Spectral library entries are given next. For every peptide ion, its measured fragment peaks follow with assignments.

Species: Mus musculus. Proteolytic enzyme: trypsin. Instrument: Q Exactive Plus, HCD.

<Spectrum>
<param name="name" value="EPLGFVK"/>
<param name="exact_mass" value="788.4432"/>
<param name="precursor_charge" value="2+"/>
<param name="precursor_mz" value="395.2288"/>
<x>70.0656 72.0813 84.0447 84.0811 86.0967 102.0550 110.0713 120.0806 129.1020 130.0860 136.0753 143.1175 147.1124 171.1120 173.1279 175.1185 177.1019 181.0966 183.1488 201.1229 205.0965 209.0914 219.1484 228.1704 233.1642 246.1804 294.1805 318.1804 322.1762 330.7066 375.2338 379.1965 389.2544 393.2490 450.2697 530.3029 563.3536 589.3665 591.3591 689.3336</x>
<rel>314 262 69 123 1000 27 39 218 166 150 55 31 309 30 95 47 32 335 36 35 89 287 25 26 33 230 66 105 36 69 26 92 35 70 469 58 209 27 31 32</rel>
<ann>"imm P" "imm V" "imm E-18" "imm K-17" "imm L/I" "a1" "" "imm F" "y1-18" "y1-17" "" "LG-28 internal" "y1" "LG internal" "" "" "GF-28 internal" "" "" "" "GF internal" "b2-18" "" "y2-18" "" "y2" "" "LGF internal" "b3-18" "y6^2" "" "b4-18" "" "y3" "y4" "" "y5" "" "" ""</ann>
</Spectrum>
Match confidence: confident